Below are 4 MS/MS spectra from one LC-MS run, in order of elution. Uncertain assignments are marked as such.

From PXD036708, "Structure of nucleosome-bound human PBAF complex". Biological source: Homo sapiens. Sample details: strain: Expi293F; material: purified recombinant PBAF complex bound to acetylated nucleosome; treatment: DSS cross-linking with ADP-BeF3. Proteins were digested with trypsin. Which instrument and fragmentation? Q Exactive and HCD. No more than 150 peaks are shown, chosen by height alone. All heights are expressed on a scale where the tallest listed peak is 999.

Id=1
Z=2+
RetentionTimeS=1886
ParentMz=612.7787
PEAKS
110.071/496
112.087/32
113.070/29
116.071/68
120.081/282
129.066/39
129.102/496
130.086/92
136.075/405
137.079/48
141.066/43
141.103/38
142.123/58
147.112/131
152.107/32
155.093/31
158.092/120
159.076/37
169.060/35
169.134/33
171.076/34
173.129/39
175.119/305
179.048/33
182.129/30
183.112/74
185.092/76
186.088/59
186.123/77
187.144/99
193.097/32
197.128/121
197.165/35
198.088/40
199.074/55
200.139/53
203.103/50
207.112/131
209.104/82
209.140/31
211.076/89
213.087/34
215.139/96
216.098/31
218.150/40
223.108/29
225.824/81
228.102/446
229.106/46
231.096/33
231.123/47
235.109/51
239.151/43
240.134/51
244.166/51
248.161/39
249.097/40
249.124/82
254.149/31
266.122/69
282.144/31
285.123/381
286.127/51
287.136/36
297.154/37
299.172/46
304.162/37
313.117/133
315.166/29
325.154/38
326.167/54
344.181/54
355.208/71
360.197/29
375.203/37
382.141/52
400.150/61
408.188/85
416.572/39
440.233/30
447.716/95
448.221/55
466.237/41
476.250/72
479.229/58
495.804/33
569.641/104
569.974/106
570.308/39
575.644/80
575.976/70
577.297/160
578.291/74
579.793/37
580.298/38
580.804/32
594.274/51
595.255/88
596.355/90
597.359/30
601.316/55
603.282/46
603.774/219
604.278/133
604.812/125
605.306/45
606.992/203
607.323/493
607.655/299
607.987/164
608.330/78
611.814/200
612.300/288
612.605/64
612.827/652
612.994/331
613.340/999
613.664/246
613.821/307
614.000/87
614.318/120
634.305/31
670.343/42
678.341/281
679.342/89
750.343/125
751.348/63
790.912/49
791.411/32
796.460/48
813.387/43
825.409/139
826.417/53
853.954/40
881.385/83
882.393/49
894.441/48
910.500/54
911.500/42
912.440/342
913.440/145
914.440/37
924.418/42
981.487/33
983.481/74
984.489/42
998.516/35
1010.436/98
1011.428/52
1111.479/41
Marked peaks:
147.112 → y1 +K
248.161 → y2 +T
408.188 → y3 +C[+57.0215]
479.229 → y4 +A
578.291 → y5 +V
750.343 → y7 +GD
881.385 → y8 +M
1010.436 → y9 +E
1111.479 → y10 +T
215.139 → b2 +LT
344.181 → b3 +E
129.102 → y1-H2O
130.086 → y1-NH3
197.128 → b2-H2O
326.167 → b3-H2O
187.144 → a2
603.774 → precursor-H2O++
604.278 → precursor-H2O++ isotope
751.348 → y7 isotope
882.393 → y8 isotope
Proposed peptides:
#1 LTEMGDVAC[+57.0215]TK | 90%
Intensity explained: 14% | Bonds covered: 9 of 10

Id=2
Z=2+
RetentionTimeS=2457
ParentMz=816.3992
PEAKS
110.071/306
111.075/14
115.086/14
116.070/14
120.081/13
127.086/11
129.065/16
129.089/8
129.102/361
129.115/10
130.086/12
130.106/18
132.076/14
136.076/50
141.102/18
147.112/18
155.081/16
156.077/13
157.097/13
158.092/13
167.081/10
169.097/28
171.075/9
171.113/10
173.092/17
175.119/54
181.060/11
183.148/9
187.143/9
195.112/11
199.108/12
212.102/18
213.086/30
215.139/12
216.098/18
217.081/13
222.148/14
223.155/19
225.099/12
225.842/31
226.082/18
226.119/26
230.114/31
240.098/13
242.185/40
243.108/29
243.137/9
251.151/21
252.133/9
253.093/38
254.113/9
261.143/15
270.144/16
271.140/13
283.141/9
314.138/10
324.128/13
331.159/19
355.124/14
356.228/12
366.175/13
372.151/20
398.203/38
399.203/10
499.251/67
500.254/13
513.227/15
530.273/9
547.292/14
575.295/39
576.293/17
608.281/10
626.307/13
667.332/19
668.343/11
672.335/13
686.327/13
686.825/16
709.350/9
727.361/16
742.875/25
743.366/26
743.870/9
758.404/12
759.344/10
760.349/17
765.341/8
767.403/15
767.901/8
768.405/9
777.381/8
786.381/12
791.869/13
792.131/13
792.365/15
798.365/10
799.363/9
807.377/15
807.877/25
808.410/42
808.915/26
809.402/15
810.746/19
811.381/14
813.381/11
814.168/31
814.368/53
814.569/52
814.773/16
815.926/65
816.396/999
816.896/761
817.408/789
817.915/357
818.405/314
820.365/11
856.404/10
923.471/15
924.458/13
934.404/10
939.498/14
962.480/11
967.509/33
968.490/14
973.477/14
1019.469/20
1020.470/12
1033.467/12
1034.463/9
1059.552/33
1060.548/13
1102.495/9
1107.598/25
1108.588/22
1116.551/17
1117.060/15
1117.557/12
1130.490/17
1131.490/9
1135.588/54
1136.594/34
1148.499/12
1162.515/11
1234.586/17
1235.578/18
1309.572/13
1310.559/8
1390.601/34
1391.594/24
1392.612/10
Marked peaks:
261.143 → y2 +LE
398.203 → y3 +H
513.227 → y4 +D
626.307 → y5 +L
727.361 → y6 +T
856.404 → y7 +E
1019.469 → y8 +Y
1148.499 → y9 +E
1390.601 → y11 +NQ
242.185 → b2 +LK
356.228 → b3 +N
1234.586 → b10
686.327 → b11++ +H
742.875 → b12++ +L
243.137 → y2-H2O
709.350 → y6-H2O
1130.490 → y9-H2O
807.377 → precursor-H2O++
807.877 → precursor-NH3++
816.396 → precursor++
366.175 → internal LDH
372.151 → internal NQE
110.071 → immonium H
136.076 → immonium Y
111.075 → immonium H isotope
399.203 → y3 isotope
686.825 → b11++ isotope
816.896 → precursor++ isotope
1020.470 → y8 isotope
1131.490 → y9-H2O isotope
1391.594 → y11 isotope
Proposed peptides:
#1 LKNQEYETLDHLE | 95%
Intensity explained: 40% | Bonds covered: 11 of 12

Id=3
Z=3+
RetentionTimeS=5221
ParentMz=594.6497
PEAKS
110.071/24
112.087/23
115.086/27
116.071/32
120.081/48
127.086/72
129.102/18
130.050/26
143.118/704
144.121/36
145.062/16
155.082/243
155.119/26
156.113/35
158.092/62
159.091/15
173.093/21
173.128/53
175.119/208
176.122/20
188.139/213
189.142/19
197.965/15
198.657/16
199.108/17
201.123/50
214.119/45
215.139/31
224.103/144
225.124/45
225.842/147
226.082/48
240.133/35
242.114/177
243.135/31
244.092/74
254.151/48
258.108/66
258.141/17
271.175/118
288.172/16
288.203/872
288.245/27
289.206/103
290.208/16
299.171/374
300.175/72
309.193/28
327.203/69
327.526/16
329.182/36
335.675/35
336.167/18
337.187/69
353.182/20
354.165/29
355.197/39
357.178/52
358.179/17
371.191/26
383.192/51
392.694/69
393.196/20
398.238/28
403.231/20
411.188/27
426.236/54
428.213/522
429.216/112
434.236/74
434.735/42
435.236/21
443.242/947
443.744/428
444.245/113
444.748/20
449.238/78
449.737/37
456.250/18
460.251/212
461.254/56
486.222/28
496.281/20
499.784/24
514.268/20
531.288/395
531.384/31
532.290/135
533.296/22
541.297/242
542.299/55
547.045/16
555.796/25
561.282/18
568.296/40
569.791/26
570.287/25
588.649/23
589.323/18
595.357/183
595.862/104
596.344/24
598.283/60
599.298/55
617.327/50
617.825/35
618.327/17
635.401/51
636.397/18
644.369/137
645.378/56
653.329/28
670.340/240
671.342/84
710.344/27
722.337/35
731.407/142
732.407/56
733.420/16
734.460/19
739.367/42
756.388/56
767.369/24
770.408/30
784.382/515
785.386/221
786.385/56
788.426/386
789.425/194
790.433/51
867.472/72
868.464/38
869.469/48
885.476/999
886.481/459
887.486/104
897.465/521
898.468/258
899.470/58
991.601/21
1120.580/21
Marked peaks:
175.119 → y1 +R
288.203 → y2 +L
403.231 → y3 +D
460.251 → y4 +G
531.288 → y5 +A
644.369 → y6 +L
731.407 → y7 +S
788.426 → y8 +G
885.476 → y9 +P
443.242 → y9++
499.784 → y10++ +L
299.171 → b2 +[+57.0215]-IQ
428.213 → b3 +E
541.297 → b4 +L
670.340 → b5 +E
784.382 → b6 +N
897.465 → b7 +L
158.092 → y1-NH3
770.408 → y8-H2O
867.472 → y9-H2O
434.236 → y9-H2O++
411.188 → b3-NH3
143.118 → a1
271.175 → a2
756.388 → a6
869.469 → a7
588.649 → precursor-H2O+++
127.086 → internal PG-CO
145.062 → internal GS
155.082 → internal PG
173.128 → internal SL-CO
201.123 → internal SL
215.139 → internal EL-CO
224.103 → internal PGS-H2O
225.124 → internal EL-H2O
226.082 → internal EN-H2O
242.114 → internal PGS
243.135 → internal EL
244.092 → internal EN
258.108 → internal QE
329.182 → internal GSLA
353.182 → internal QEL-H2O
355.197 → internal LPGS
357.178 → internal LEN
371.191 → internal QEL
426.236 → internal PGSLA
486.222 → internal ELEN
112.087 → immonium R-NH3
144.121 → a1 isotope
176.122 → y1 isotope
289.206 → y2 isotope
290.208 → y2 2nd isotope
300.175 → b2 isotope
358.179 → internal LEN isotope
429.216 → b3 isotope
434.735 → y9-H2O++ isotope
435.236 → y9-H2O++ 2nd isotope
443.744 → y9++ isotope
444.245 → y9++ 2nd isotope
444.748 → y9++ 3rd isotope
461.254 → y4 isotope
532.290 → y5 isotope
533.296 → y5 2nd isotope
542.299 → b4 isotope
645.378 → y6 isotope
671.342 → b5 isotope
732.407 → y7 isotope
785.386 → b6 isotope
786.385 → b6 2nd isotope
789.425 → y8 isotope
790.433 → y8 2nd isotope
886.481 → y9 isotope
887.486 → y9 2nd isotope
898.468 → b7 isotope
899.470 → b7 2nd isotope
Proposed peptides:
#1 [+57.0215]-IQELENLPGSLAGDLR | 70%
#2 other | 30%

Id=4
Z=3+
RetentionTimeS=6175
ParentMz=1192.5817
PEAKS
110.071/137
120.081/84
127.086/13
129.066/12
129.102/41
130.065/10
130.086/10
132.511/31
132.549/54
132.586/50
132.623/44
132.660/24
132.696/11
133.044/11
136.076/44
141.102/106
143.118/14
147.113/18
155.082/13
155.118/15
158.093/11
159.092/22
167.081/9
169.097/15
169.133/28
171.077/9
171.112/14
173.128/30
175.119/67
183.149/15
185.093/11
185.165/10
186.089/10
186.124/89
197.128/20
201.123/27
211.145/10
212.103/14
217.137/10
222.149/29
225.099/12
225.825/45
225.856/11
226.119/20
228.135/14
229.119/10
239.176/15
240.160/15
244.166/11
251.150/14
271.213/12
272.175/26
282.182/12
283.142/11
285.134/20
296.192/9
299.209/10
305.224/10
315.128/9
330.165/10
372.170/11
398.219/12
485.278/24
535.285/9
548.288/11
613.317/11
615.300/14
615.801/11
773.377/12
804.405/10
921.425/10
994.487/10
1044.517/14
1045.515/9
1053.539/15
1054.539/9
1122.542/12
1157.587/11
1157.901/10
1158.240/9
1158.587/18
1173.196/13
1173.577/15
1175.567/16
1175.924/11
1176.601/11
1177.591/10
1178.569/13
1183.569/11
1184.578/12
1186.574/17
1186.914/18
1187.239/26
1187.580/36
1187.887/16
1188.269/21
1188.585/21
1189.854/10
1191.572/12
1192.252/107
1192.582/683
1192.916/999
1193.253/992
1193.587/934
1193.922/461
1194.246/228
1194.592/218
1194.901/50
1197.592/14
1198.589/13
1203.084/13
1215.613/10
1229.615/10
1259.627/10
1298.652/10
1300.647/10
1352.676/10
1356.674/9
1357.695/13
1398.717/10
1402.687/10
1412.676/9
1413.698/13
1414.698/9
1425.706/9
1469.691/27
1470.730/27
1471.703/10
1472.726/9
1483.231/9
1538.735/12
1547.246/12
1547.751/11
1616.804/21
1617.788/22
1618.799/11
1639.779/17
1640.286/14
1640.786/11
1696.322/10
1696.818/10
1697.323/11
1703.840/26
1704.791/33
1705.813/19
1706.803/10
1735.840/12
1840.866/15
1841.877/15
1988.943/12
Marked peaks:
175.119 → y1 +R
548.288 → y4 +LME
1053.539 → y9
1197.592 → y11 +GS
1298.652 → y12 +T
1412.676 → y14 +GG
1469.691 → y15 +G
1616.804 → y16 +F
1703.840 → y17 +S
1840.866 → y18 +H
994.487 → y19++ +F
186.124 → b1 +[+57.0215]-K
299.209 → b2 +L
485.278 → b4 +AD
773.377 → b6 +QC[+57.0215]
1044.517 → b9 +TGL
1229.615 → b11 +QG
615.300 → b11++
158.093 → y1-NH3
1122.542 → y10-H2O
282.182 → b2-NH3
141.102 → b2-H2O++
1472.726 → b13-NH3
271.213 → a2
1186.574 → precursor-H2O+++
1192.582 → precursor+++
372.170 → internal FHS
110.071 → immonium H
120.081 → immonium F
133.044 → immonium C(cam)
615.801 → b11++ isotope
1045.515 → b9 isotope
1054.539 → y9 isotope
1186.914 → precursor-H2O+++ isotope
1187.239 → precursor-H2O+++ 2nd isotope
1187.580 → precursor-H2O+++ 3rd isotope
1192.916 → precursor+++ isotope
1193.253 → precursor+++ 2nd isotope
1193.587 → precursor+++ 3rd isotope
1198.589 → y11 isotope
1841.877 → y18 isotope
Proposed peptides:
#1 [+57.0215]-KLADQC[+57.0215]TGLQGFLVFHSFGGGTGSGFTSLLMER | 30%
#2 K[+57.0215]LADQC[+57.0215]TGLQGFLVFHSFGGGTGSGFTSLLMER | 10%
#3 other | 60%
The fragments leave the site open.